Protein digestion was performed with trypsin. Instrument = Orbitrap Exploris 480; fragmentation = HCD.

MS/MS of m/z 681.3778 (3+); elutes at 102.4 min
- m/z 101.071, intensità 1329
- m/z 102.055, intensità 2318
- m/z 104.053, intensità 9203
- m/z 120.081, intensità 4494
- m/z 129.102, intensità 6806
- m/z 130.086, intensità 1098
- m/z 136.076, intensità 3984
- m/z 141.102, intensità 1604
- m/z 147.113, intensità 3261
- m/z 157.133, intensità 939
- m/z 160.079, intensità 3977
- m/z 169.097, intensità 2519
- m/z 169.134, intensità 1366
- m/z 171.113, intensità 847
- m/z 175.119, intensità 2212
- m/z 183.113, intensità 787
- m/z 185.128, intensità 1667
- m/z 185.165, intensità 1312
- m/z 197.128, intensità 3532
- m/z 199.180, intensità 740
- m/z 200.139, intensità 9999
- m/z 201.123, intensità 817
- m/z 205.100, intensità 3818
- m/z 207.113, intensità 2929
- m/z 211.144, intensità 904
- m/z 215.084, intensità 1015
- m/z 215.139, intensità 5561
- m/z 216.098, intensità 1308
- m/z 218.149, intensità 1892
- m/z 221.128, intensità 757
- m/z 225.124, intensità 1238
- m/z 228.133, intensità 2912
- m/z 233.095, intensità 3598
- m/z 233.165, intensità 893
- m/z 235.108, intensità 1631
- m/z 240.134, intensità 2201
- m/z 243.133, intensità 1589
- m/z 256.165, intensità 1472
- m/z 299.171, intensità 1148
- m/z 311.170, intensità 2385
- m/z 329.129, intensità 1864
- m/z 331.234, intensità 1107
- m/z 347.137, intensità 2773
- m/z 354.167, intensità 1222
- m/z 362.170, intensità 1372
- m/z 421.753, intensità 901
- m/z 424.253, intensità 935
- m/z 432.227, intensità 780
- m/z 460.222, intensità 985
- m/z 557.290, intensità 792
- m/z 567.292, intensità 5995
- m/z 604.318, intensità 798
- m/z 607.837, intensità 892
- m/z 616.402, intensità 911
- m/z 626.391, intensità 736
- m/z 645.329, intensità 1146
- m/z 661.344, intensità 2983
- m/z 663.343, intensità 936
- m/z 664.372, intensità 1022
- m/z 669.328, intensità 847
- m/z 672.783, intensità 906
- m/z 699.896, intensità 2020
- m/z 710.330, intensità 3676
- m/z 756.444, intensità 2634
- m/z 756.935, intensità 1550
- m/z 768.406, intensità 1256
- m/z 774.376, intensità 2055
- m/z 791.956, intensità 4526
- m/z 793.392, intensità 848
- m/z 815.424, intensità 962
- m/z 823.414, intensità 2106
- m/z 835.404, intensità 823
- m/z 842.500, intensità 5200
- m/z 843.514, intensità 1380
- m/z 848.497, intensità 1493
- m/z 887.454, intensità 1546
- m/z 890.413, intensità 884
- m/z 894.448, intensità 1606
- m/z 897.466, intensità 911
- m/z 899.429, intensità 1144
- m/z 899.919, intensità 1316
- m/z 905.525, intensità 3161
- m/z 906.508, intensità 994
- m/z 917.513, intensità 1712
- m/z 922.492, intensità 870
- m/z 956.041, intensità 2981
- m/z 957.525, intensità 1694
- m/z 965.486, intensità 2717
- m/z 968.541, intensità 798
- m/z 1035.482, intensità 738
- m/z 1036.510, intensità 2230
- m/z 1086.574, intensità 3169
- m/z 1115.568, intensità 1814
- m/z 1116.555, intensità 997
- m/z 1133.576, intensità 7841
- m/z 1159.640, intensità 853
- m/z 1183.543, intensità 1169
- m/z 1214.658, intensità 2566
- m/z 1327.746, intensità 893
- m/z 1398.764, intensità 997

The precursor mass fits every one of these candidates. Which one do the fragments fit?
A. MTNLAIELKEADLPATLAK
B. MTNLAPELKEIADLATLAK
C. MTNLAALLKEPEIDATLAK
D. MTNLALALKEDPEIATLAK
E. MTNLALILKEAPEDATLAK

MTNLALALKEDPEIATLAK (D). Matching b and y ions: 15 for A, 12 for B, 17 for C, 21 for D and 13 for E.

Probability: 99%
Peak labels:
Imm-E	102.055
Imm-M	104.053
y1-H2O	129.102
y1-NH3	130.086
y1	147.113
y2-H2O	200.139
y2-NH3	201.123
a2	205.100
b2-H2O	215.084
y2	218.149
b2	233.095
internal-ALA	256.165
internal-NLA	299.171
b3-H2O	329.129
y3	331.234
b3	347.137
y8++	421.753
a4	432.227
b4	460.222
y11++	607.837
y6	616.402
y12++	664.372
y13++	699.896
y14++	756.444
y15++	791.956
y8	842.500
y16++	848.497
y17++	905.525
y18++	956.041
y9	957.525
y10	1086.574
y11	1214.658
y12	1327.746
Likely also present: NIPAAALGFMAER [z=2] - y1 175.119, b2 228.133, y6 710.330, y7 823.414, y8 894.448, y9 965.486, y11 1133.576